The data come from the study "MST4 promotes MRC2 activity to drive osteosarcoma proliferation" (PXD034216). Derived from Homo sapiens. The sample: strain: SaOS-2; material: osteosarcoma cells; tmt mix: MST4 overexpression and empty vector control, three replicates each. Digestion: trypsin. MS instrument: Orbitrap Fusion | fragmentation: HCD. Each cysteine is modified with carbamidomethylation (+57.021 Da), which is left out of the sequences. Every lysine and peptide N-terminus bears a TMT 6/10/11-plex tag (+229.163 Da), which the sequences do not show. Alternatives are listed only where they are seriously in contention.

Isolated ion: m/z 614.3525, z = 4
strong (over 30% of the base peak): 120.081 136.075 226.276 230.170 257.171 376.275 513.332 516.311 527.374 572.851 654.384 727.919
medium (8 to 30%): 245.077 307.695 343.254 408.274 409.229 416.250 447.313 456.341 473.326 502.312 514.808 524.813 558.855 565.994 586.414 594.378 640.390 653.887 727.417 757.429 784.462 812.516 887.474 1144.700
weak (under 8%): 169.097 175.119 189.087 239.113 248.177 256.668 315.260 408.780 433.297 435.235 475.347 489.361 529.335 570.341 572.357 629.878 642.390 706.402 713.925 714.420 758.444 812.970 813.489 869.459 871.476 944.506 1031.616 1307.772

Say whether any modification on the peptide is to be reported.
No, there is none to report.

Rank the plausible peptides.
* LKDSELYFLGTDTHK, firm, 99%

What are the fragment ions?
y1 376.28; y2 513.33; y2^2 257.17; y3^2 307.70; y6 887.47; b1 343.25; b3^2 408.27; b5 1031.62; b5^2 516.31; b6 1144.70; b6^2 572.85; b7 1307.77; b7^2 654.38; b8^2 727.92; b9^2 784.46; b10^2 812.97; y6-H2O 869.46; y6-H2O^2 435.24; a1 315.26; int TH 239.11; imm F 120.08; imm Y 136.08; tag ion 230.17

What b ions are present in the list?
b1, b3, b5, b6, b7, b8, b9 and b10.

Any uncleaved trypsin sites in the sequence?
1 missed: after K2.